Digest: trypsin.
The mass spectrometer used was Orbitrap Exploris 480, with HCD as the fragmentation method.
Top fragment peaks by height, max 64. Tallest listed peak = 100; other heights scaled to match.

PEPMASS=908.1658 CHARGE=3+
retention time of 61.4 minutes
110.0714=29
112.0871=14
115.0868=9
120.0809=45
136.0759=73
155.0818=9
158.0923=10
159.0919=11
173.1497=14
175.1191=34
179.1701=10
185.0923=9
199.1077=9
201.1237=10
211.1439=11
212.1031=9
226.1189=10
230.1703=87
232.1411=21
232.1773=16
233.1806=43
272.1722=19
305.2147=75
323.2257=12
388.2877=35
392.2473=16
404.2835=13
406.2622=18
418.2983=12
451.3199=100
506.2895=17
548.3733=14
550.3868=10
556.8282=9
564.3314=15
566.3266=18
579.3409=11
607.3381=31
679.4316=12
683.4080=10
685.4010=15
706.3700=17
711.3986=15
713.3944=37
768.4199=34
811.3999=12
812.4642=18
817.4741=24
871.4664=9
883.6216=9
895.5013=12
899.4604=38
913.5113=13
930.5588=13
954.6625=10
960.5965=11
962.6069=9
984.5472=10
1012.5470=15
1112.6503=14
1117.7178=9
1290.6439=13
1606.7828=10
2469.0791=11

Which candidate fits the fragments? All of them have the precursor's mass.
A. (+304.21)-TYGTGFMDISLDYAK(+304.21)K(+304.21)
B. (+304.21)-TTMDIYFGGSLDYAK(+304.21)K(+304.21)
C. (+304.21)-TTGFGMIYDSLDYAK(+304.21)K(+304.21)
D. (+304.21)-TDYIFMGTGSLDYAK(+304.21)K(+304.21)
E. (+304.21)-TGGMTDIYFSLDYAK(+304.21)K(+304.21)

Option: C; peptide: (+304.21)-TTGFGMIYDSLDYAK(+304.21)K(+304.21). Counting the matched b and y ions gives 6 for A, 6 for B, 11 for C, 6 for D and 6 for E.

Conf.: confident
Labelled peaks: y1+ at 451.3199 | tag ion at 305.2147 | imm. Y at 136.0759 | imm. F at 120.0809 | b6+ at 899.4604 | b5+ at 768.4199 | b1+ at 406.2622 | b7+ at 1012.5470 | b4+ at 711.3986 | b3+ at 564.3314 | b9+ at 1290.6439 | y3+ at 954.6625 | a4+ at 683.4080 | a7+ at 984.5472 | y4+ at 1117.7178 | a6+ at 871.4664 | y2+ at 883.6216